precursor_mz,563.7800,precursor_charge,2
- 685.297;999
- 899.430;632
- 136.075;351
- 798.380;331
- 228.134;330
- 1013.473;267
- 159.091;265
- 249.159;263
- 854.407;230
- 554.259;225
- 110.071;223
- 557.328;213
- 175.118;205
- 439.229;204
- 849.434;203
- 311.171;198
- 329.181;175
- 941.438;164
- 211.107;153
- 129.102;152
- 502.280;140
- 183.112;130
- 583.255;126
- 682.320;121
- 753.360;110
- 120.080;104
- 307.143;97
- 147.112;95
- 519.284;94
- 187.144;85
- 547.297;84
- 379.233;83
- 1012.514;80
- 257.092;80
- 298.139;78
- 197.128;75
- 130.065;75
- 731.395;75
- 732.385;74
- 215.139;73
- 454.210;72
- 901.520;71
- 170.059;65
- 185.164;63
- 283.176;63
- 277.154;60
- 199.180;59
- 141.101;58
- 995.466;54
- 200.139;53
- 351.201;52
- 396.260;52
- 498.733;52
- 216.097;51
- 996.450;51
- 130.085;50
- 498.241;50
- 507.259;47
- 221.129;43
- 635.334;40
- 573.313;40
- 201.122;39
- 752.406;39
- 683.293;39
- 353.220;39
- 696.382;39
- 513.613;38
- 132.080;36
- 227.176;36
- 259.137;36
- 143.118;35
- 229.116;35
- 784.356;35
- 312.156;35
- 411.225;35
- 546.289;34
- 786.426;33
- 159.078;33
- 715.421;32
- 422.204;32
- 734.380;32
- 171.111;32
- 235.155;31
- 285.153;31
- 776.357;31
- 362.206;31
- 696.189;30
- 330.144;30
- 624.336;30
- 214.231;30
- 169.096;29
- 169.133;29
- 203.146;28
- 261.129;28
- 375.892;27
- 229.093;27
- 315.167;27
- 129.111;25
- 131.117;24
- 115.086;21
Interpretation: LNTIMDYTR (high, 99%)
Mods: none
Calculated mass: 1125.5488 Da
Explained intensity: 46%
Bonds covered: 7 of 8
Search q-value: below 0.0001
Precursor neutral mass: 1125.545 Da
Annotation:
175.118  y1+ +R
439.229  y3+ +YT
554.259  y4+ +D
685.297  y5+ +M
798.380  y6+ +I
899.430  y7+ +T
1013.473  y8+ +N
228.134  b2+ +LN
329.181  b3+ +T
259.137  y2-NH3+
422.204  y3-NH3+
995.466  y8-H2O+
996.450  y8-NH3+
211.107  b2-NH3+
311.171  b3-H2O+
312.156  b3-NH3+
200.139  a2+
187.144  internal TI-CO
197.128  internal TI-H2O
215.139  internal TI
216.097  internal NT
136.075  Imm-Y

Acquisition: Origin (species): Homo sapiens. Sample details: material: retinal pigment epithelium, organelle-enriched fraction; clinical group: no AMD (Minnesota Grading System stage 1). Cleavage enzyme: trypsin. Instrument: Orbitrap Fusion Lumos.